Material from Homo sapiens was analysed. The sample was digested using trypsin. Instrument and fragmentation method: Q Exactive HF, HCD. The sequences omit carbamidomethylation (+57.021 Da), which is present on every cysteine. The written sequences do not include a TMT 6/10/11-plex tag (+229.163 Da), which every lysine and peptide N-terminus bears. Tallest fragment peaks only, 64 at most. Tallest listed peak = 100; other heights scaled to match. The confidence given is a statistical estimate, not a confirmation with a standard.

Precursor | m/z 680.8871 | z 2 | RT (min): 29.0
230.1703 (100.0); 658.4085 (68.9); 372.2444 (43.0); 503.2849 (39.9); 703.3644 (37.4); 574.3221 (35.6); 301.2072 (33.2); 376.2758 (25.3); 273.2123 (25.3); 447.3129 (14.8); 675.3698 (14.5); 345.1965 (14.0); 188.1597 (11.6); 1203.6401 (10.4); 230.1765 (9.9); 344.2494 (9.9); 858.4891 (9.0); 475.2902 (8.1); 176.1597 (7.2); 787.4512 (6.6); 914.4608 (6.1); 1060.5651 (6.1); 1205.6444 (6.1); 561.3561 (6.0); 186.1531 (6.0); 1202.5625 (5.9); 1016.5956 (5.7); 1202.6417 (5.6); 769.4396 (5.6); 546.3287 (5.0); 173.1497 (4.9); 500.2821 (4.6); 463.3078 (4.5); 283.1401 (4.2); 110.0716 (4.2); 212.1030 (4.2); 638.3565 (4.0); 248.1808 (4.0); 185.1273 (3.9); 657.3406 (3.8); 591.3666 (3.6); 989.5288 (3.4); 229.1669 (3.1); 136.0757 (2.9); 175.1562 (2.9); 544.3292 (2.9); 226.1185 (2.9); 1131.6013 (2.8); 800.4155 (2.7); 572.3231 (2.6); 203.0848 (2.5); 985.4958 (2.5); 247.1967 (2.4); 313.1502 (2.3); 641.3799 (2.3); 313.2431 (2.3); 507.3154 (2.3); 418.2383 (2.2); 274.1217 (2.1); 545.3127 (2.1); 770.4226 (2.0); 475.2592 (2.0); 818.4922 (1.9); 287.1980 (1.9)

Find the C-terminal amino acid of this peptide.
Lysine [K].

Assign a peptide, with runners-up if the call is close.
  AAMAEPNAK | firm

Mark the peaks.
int AM 203.08
int PN 212.10
whole tag 230.17
a1 273.21
int AMA 274.12
int PNA 283.14
b1 301.21
a2 344.25
b2 372.24
y1 376.28
y2 447.31
a3 475.29
b3 503.28
y3-NH3 544.33
a4 546.33
y3 561.36
b4 574.32
y4-NH3 641.38
y4 658.41
a5 675.37
b5 703.36
y5-H2O 769.44
y5-NH3 770.42
y5 787.45
b6 800.42
y6 858.49
b7 914.46
b8 985.50
y7 989.53
y8 1060.57

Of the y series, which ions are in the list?
y1, y2, y3, y4, y5, y6, y7 and y8.

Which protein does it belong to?
Squalene monooxygenase (SQLE, Q14534), residues 236 to 244.

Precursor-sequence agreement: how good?
Calculated m/z: 680.8866; error: +0.8 ppm.

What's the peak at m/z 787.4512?
The peak at m/z 787.4512 is the ion y5, which here means the last 5 residues (EPNAK), charge 1+.